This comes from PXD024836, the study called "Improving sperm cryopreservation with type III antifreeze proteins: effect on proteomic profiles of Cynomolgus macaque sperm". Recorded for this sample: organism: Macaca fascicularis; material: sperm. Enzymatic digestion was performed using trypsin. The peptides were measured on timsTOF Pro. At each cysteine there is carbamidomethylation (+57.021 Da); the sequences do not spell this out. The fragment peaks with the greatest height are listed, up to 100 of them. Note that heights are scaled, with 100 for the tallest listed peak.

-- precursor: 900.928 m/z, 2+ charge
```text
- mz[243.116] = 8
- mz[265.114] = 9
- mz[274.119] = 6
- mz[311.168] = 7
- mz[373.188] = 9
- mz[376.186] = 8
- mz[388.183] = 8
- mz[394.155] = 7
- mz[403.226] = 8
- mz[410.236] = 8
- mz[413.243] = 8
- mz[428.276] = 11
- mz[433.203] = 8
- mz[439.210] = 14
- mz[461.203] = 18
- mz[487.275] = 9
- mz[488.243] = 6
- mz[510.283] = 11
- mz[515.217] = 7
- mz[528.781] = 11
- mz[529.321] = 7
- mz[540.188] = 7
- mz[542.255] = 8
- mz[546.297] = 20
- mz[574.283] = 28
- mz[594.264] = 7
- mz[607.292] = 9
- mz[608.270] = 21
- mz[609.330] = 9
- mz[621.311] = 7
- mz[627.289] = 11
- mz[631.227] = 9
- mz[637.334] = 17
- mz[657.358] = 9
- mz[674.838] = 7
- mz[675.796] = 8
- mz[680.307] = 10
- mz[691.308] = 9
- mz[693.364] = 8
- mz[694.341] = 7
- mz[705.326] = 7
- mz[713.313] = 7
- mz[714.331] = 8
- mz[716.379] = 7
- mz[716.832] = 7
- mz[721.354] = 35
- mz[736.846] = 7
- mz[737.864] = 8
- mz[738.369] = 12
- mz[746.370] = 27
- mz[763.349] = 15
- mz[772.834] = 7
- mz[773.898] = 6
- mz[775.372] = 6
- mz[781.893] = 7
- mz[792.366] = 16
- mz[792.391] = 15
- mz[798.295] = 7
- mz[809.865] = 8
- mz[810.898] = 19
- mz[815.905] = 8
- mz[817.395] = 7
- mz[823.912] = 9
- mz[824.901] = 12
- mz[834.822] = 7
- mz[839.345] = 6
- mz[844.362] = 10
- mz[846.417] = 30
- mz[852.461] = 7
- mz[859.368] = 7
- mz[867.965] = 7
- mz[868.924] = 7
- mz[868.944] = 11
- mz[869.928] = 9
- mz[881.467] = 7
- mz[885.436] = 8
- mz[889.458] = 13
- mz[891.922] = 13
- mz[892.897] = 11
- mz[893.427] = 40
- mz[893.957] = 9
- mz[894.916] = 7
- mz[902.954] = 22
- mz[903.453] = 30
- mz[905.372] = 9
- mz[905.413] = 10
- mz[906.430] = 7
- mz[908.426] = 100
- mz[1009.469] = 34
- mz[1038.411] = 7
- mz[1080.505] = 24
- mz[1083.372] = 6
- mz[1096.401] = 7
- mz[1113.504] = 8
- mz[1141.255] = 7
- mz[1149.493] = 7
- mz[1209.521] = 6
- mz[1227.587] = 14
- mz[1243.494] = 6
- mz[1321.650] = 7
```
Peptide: IAEM[+15.9949]LFATPPSSTYEK
Certainty: 0.99
Other candidates: none
Elemental formula: C81H125N17O27S
Theoretical neutral mass: 1799.8652 Da
Share of listed intensity explained: 33%
Cleavages seen: 8 of 15
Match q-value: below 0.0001
Precursor neutral mass: 1799.841 Da
Order taken from the database: I1-M4, S12-T13, Y14-K16
Identified fragments:
- 439.21: y3+
- 627.29: y5+
- 714.33: y6+
- 908.43: y8+
- 1009.47: y9+
- 1080.51: y10+
- 1227.59: y11+
- 461.20: b4+
- 574.28: b5+
- 721.35: b6+
- 792.39: b7+
- 893.43: b8+
- 510.28: b5-CH4SO+
- 433.20: a4+
- 868.92: precursor-CH4SO++
- 891.92: precursor-H2O++
- 394.16: int(TYE)